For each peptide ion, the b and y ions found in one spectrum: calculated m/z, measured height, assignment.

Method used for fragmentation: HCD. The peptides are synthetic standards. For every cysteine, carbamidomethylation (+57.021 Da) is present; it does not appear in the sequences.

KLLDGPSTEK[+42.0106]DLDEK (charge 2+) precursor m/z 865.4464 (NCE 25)
147.113 14 y1+
276.155 36 y2+
355.270 16 b3+
391.182 8 y3+
470.297 82 b4+
504.266 18 y4+
619.293 7 y5+
744.857 22 y13++
789.399 5 y6+
801.399 14 y14++
1203.574 18 y10+
1226.626 18 b11+
1260.595 100 y11+
1339.710 13 b12+
1375.622 22 y12+
1454.737 44 b13+
1488.706 21 y13+
1583.780 6 b14+
1601.791 14 y14+

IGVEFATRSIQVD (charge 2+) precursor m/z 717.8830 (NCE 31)
134.045 24 y1+
171.113 50 b2+
233.113 52 y2+
270.181 49 b3+
361.172 17 y3+
399.224 36 b4+
437.743 6 b8++
481.259 18 b9++
537.801 5 b10++
601.830 36 b11++
617.329 3 b6+
651.364 3 b12++
717.389 59 y6+
718.377 38 b7+
818.437 48 y7+
874.478 16 b8+
889.474 81 y8+
961.510 29 b9+
1036.542 100 y9+
1074.594 65 b10+
1165.585 68 y10+
1202.653 59 b11+
1264.653 7 y11+
1321.675 30 y12+

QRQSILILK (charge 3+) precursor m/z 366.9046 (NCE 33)
147.113 83 y1+
207.116 5 b3++
243.686 2 y4++
250.632 8 b4++
260.197 100 y2+
285.167 23 b2+
373.281 33 y3+
413.226 22 b3+
486.365 41 y4+
500.258 85 b4+
599.449 2 y5+
613.342 24 b5+
726.426 7 b6+

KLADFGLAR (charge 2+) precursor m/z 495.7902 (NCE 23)
175.119 11 y1+
242.186 34 b2+
246.156 4 y2+
313.223 9 b3+
416.262 19 y4+
428.250 40 b4+
431.743 4 y8++
563.330 49 y5+
575.319 4 b5+
678.357 19 y6+
745.424 2 b7+
749.394 100 y7+
816.461 4 b8+
862.478 79 y8+

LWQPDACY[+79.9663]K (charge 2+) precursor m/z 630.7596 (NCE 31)
147.113 3 y1+
300.171 40 b2+
390.142 11 y2+
417.149 4 y6++
428.229 7 b3+
550.173 11 y3+
621.210 23 y4+
736.237 10 y5+
833.290 100 y6+

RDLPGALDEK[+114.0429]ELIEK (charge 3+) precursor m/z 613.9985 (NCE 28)
147.113 45 y1+
272.135 7 b2+
276.155 41 y2+
385.219 34 b3+
389.239 17 y3+
501.777 14 y7++
502.324 11 y4+
539.294 33 b5+
559.290 24 y8++
605.315 27 b10++
610.331 100 b6+
631.366 19 y5+
669.836 9 b11++
723.415 41 b7+
726.378 11 b12++
728.388 9 y12++
838.442 33 b8+
842.444 12 y14++
873.504 22 y6+
967.484 29 b9+
1002.547 17 y7+
1117.573 23 y8+